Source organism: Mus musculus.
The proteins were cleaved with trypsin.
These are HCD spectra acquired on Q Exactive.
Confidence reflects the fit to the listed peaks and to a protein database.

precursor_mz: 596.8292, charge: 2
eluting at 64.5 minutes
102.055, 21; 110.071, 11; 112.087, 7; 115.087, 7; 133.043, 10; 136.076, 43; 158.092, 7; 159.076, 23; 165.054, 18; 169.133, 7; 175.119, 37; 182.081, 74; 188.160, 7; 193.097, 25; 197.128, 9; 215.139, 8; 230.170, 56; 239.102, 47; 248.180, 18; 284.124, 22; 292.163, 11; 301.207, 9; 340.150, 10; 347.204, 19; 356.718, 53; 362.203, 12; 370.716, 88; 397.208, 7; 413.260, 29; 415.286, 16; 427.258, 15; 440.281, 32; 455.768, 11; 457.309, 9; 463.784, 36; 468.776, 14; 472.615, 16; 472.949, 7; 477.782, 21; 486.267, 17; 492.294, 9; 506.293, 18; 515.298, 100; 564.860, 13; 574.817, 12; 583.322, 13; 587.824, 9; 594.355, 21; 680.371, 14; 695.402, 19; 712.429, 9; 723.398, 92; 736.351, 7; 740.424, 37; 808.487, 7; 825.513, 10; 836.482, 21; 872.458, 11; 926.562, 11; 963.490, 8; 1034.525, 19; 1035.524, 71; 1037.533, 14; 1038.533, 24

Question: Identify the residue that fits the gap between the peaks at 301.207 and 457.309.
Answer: They sit 156.102 apart, and that matches arginine (R) (residue mass 156.101).

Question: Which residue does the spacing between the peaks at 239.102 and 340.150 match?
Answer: The observed gap, 101.048, agrees with the residue mass of threonine (T), 101.048.

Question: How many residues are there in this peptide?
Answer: A total of 9 residues.

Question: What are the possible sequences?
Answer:
  [TMT6plex]-ARPGEITGY | very high

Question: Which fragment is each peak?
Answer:
* 102.055 = Imm-E
* 112.087 = Imm-R-NH3
* 136.076 = Imm-Y
* 182.081 = y1
* 230.170 = whole tag
* 239.102 = y2
* 284.124 = internal-PGE
* 301.207 = b1
* 340.150 = y3
* 362.203 = b5-NH3++
* 370.716 = b5++
* 397.208 = internal-PGEI
* 427.258 = b6++
* 440.281 = b2-NH3
* 457.309 = b2
* 468.776 = b7-H2O++
* 477.782 = b7++
* 506.293 = b8++
* 587.824 = precursor-H2O++
* 594.355 = b4-NH3
* 712.429 = a5
* 723.398 = b5-NH3
* 736.351 = y7
* 740.424 = b5
* 836.482 = b6-NH3